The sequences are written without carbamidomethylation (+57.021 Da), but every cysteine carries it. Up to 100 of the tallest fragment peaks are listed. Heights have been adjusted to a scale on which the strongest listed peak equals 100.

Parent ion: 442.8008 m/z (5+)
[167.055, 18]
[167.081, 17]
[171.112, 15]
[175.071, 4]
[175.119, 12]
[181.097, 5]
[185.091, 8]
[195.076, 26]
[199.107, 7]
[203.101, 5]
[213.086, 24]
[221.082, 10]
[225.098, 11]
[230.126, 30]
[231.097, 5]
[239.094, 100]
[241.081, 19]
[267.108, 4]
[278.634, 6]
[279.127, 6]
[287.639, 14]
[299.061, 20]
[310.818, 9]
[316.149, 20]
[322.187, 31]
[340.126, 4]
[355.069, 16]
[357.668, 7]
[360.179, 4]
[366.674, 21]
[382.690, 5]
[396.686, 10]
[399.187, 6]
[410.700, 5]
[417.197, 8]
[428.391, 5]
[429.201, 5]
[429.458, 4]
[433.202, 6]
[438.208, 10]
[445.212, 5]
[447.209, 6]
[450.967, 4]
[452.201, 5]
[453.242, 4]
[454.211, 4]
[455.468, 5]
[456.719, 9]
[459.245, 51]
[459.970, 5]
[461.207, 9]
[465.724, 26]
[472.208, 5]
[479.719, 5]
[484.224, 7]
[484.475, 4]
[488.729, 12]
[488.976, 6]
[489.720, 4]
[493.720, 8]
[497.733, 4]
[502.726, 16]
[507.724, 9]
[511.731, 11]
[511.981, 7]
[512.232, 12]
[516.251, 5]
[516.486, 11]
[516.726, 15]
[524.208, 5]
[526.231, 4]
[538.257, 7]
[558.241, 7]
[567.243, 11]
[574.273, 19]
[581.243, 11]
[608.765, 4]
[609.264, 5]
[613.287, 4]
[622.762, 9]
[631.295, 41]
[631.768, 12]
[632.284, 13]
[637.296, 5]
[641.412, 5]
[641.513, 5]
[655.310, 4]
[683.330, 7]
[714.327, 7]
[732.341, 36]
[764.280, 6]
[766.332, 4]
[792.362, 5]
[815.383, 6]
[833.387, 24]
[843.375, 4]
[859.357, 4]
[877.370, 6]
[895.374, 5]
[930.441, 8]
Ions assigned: y1 175.119; y2 322.187; y3 459.245; y3^2+ 230.126; y4 574.273; y4^2+ 287.639; y5 631.295; y5^2+ 316.149; y6 732.341; y6^2+ 366.674; y7 833.387; y7^2+ 417.197; y8 930.441; y8^2+ 465.724; y8^3+ 310.818; y9^2+ 516.251; y11^3+ 433.202; y14^3+ 538.257; y4-NH3^2+ 279.127; y6-H2O 714.327; y6-H2O^2+ 357.668; y7-H2O 815.383; y8-H2O^2+ 456.719; b2-H2O 241.081; b8-H2O 895.374; b9-H2O^2+ 516.726; b10-H2O^2+ 581.243; b11-H2O^2+ 631.768; a2 231.097; internal TP-CO 171.112; internal TP-H2O 181.097; internal TT-H2O 185.091; internal TP 199.107; internal TT 203.101; internal SH 225.098; internal HE 267.108; internal DSH 340.126; internal ETPT 429.201; internal HTTL 453.242; internal PTTGN[Deamidated]H 609.264
Best candidate: EEDSHTTLHETPTTGN[Deamidated]HFR
Estimated confidence: firm
Modifications: deamidation on N16
Calculated monoisotopic mass: 2208.9672 Da
Bonds covered: 11 of 18
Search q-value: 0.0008
Protein match: Phospholipid phosphatase 1 (PLPP1, A0A8C0PL90)
Organism: Canis lupus
Neutral mass: 2208.968 Da
Order not fixed by the main ion series: E1-H5, T6-L8, H9-E10

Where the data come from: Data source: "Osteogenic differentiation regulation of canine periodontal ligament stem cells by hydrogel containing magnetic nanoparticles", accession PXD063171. Taxonomy: Canis lupus lupus. Sample details: material: periodontal ligament stem cells. The peptides come from proteins digested with trypsin. The mass spectrometer was Q Exactive.